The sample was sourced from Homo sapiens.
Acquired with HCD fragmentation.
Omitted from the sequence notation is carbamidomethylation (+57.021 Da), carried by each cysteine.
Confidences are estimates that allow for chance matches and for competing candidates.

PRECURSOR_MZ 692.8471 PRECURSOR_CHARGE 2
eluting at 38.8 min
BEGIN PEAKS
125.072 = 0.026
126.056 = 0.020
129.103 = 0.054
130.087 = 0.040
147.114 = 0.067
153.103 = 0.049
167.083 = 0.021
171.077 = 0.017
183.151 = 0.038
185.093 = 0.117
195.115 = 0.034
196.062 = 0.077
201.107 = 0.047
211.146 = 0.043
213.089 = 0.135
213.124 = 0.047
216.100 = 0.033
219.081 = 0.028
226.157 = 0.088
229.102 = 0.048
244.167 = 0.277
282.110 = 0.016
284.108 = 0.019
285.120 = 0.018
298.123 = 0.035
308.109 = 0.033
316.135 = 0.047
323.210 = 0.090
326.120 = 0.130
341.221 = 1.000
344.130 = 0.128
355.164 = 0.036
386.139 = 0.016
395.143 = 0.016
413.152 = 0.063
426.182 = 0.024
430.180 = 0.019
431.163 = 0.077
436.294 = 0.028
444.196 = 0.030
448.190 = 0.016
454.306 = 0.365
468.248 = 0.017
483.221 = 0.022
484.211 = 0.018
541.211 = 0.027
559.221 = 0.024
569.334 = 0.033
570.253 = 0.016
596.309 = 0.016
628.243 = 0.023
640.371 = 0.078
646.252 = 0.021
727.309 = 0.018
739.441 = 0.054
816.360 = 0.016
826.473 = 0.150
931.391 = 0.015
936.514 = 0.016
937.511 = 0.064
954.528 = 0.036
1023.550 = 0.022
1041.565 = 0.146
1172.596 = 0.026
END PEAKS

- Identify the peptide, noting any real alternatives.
  DPMSQSVADLPPK
Assignment confidence: 99%

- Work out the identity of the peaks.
  129.103: y1-H2O | 130.087: y1-NH3 | 147.114: y1 | 183.151: LP-CO internal | 185.093: a2 | 195.115: PP internal | 201.107: PM-CO internal | 211.146: LP internal | 213.089: b2 | 216.100: SQ internal | 219.081: MS internal | 226.157: y2-H2O | 229.102: PM internal | 244.167: y2 | 316.135: a3 | 323.210: y3-H2O | 326.120: b3-H2O | 341.221: y3 | 344.130: b3 | 413.152: b4-H2O | 431.163: b4 | 436.294: y4-H2O | 444.196: PMSQ internal | 454.306: y4 | 541.211: b5-H2O | 559.221: b5 | 569.334: y5 | 628.243: b6-H2O | 640.371: y6 | 646.252: b6 | 727.309: b7-H2O | 739.441: y7 | 816.360: b8 | 826.473: y8 | 931.391: b9 | 936.514: y9-H2O | 937.511: y9-NH3 | 954.528: y9 | 1023.550: y10-H2O | 1041.565: y10 | 1172.596: y11

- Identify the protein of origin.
  G protein-activated inward rectifier potassium channel 1 (KCNJ3, P48549), residues 461 to 473.